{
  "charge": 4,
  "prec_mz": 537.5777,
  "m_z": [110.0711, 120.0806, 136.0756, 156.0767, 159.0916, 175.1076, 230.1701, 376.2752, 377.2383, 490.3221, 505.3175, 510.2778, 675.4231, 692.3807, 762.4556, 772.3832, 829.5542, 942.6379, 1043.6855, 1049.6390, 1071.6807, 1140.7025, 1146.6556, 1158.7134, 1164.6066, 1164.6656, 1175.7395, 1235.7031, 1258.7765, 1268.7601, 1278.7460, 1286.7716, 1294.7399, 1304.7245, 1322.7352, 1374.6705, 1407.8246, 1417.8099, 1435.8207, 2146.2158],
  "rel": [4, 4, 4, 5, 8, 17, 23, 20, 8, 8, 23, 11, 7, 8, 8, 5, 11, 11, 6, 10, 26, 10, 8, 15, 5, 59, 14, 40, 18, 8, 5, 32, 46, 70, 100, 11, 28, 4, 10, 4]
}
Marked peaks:
376.2752  y1 +K(+229.16)
505.3175  y2 +E
675.4231  y4 +GL
762.4556  y5 +S
829.5542  b3 +(+229.16)-LK(+229.16)E
942.6379  b4 +L
1071.6807  b5 +E
1158.7134  b6 +S
1286.7716  b7 +Q
1140.7025  b6-H2O
1268.7601  b7-H2O
1043.6855  a5
1258.7765  a7
230.1701  cleaved tag
Peptide call: (+229.16)-LK(+229.16)ELESQVSGLEK(+229.16)
Reliability: 99%
Runners-up: n/a
PTMs: a TMT 6/10/11-plex tag on the N-terminus, a TMT 6/10/11-plex tag on K2 and a TMT 6/10/11-plex tag on K13; Chemical formula: C87[13C]12H170N19[15N]3O29; Theoretical neutral mass: 2146.2818 Da; Matched intensity: 31%; Protein match: Ribosome-binding protein 1 (RRBP1, Q9P2E9); Taxon: Homo sapiens; Precursor neutral mass: 2146.282 Da; Order taken from the database: L1-E3, G10-L11

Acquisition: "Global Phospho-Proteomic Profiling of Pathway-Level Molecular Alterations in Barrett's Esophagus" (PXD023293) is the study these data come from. The sample material stems from Homo sapiens. The sample: material: esophageal biopsy; multiplexed: Barrett's esophagus, paired adjacent normal and non-Barrett's control biopsies. Digestion: trypsin. Instrument: Q Exactive HF-X. Note that fragments of known charge are reported as if singly charged.